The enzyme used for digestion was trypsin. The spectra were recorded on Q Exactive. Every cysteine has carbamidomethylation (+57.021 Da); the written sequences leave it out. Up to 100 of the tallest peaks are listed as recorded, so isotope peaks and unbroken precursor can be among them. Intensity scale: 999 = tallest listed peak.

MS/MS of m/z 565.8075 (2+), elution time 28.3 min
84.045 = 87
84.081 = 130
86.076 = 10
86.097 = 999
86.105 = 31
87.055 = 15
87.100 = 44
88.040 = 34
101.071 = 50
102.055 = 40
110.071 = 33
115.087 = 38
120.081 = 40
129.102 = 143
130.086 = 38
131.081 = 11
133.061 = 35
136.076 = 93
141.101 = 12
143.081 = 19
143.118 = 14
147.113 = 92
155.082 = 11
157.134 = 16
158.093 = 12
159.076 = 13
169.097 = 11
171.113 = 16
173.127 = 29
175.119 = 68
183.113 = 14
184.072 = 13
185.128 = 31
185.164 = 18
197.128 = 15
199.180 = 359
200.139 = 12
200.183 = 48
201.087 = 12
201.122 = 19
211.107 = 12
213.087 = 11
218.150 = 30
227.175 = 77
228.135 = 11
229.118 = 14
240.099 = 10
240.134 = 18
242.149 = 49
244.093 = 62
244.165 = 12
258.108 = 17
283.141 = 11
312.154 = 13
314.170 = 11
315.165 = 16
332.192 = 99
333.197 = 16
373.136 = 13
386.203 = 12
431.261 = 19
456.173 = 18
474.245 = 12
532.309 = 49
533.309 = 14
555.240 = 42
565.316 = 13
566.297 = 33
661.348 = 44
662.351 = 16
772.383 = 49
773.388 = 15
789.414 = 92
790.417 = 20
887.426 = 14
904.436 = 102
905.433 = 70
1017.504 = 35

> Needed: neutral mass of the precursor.
1129.600 Da, obtained as 2 × (m/z − 1.00728).

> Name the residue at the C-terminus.
Lysine, written K.

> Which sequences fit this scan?
LLDQETVNAK
Confidence in the match: very strong
Also possible: none

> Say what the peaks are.
- 86.097: immonium L/I
- 199.180: a2
- 129.102: y1-18
- 84.081: immonium K-17
- 904.436: y8
- 332.192: y3
- 147.113: y1
- 789.414: y7
- 84.045: immonium E-18
- 227.175: b2
- 905.433: y8 isotope
- 244.093: int. DQ
- 101.071: immonium Q
- 532.309: y5
- 772.383: y7-17
- 200.183: a2 isotope
- 87.100: immonium L/I isotope
- 661.348: y6
- 102.055: immonium E
- 130.086: y1-17
- 88.040: immonium D
- 218.150: y2
- 790.417: y7 isotope
- 431.261: y4
- 201.122: y2-17
- 258.108: int. QE
- 315.165: y3-17
- 333.197: y3 isotope
- 662.351: y6 isotope
- 773.388: y7-17 isotope
- 87.055: immonium N
- 229.118: int. LD
- 533.309: y5 isotope
- 373.136: int. DQE
- 200.139: y2-18
- 386.203: y7-18^2+
- 240.099: int. QE-18

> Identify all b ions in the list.
b2.

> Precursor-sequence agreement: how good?
The error is +2.2 ppm relative to the theoretical m/z of 565.8062.